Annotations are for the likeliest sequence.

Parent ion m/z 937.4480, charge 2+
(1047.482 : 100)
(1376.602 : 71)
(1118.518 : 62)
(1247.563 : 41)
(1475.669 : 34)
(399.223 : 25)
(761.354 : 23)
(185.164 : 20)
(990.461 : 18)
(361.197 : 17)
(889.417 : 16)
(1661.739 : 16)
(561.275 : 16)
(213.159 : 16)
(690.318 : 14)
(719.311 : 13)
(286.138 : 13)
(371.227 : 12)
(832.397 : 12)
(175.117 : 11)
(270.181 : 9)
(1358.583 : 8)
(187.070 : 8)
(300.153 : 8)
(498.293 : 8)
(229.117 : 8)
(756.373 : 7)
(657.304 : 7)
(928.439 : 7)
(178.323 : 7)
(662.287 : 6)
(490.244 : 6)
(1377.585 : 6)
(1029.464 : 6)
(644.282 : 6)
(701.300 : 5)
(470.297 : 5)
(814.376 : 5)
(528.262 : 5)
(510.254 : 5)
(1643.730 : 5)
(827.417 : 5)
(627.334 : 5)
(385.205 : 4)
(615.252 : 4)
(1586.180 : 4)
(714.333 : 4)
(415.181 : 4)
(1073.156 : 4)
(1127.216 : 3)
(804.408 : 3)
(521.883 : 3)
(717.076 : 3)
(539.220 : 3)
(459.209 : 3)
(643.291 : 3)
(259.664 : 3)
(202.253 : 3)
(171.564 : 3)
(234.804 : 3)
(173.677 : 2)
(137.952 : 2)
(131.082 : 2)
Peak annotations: 175.117 = y1+ +R, 361.197 = y2+ +W, 490.244 = y3+ +E, 561.275 = y4+ +A, 690.318 = y5+ +E, 761.354 = y6+ +A, 889.417 = y7+ +Q, 990.461 = y8+ +T, 1047.482 = y9+ +G, 1118.518 = y10+ +A, 1247.563 = y11+ +E, 1376.602 = y12+ +E, 1475.669 = y13+ +V, 1661.739 = y15+ +GE, 213.159 = b2+ +VL, 270.181 = b3+ +G, 399.223 = b4+ +E, 498.293 = b5+ +V, 627.334 = b6+ +E, 756.373 = b7+ +E, 827.417 = b8+ +A, 1029.464 = y9-H2O+, 1358.583 = y12-H2O+, 1643.730 = y15-H2O+, 185.164 = a2+, 371.227 = a4+, 470.297 = a5+, 928.439 = precursor-H2O++, 187.070 = GE internal, 229.117 = EV internal, 286.138 = GEV internal, 300.153 = LGE internal, 415.181 = GEVE internal
Proposed sequence: VLGEVEEAGTQAEAEWR, 99%
Mods: none | Calculated mass: 1872.8854 Da | Share of listed intensity explained: 82% | Cleavages seen: 15 of 16 | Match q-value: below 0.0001 | Specificity: one end was not made by the enzyme

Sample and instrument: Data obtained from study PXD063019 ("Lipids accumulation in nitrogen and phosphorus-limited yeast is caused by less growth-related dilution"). Species listed for the study: Yarrowia lipolytica and Rhodotorula toruloides. Experimental condition: strain: IFO0880; material: cells; method: label-free data-dependent acquisition, Orbitrap Fusion Lumos. Cleavage enzyme: trypsin. Dissociation method: HCD.